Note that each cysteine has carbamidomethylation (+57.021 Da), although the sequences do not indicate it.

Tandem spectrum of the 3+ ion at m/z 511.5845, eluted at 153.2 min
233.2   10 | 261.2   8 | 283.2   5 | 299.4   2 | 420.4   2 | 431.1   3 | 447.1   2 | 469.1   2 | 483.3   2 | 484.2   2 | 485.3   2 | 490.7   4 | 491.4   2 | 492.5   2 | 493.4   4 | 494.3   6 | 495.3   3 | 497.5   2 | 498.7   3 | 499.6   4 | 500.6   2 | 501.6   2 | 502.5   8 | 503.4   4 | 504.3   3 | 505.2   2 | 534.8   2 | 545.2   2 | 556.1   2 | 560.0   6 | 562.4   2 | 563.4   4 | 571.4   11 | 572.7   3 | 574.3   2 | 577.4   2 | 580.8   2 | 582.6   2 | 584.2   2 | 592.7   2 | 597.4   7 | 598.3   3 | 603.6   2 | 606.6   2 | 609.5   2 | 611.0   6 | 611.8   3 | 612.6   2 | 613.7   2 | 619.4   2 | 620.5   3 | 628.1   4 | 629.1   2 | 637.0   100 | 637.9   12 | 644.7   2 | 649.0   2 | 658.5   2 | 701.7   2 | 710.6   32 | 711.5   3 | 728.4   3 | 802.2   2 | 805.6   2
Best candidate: IFMLNWMSPHEK (99%)
PTMs: none
Chemical formula: C71H105N17O17S2
Monoisotopic mass: 1531.7316 Da
Bond coverage: 5 of 11
Precursor neutral mass: 1531.732 Da
Residues whose order the peaks leave open: L4-W6, S8-K12
Assignments:
637.0 → y_10++
710.6 → y_11++
571.4 → y_9++
233.2 → a_2
261.2 → b_2
597.4 → y_5
728.4 → y_6
598.3 → y_5 isotope

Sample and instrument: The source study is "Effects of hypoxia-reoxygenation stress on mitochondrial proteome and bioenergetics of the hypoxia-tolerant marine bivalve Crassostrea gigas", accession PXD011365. The sample was obtained from Magallana gigas. Sample details: material: gill mitochondria; extract: phosphoprotein-enriched mitochondrial proteins. The sample was digested using trypsin. The experiment used CID for fragmentation. Low-resolution MS/MS; allow 0.5 m/z on fragment masses.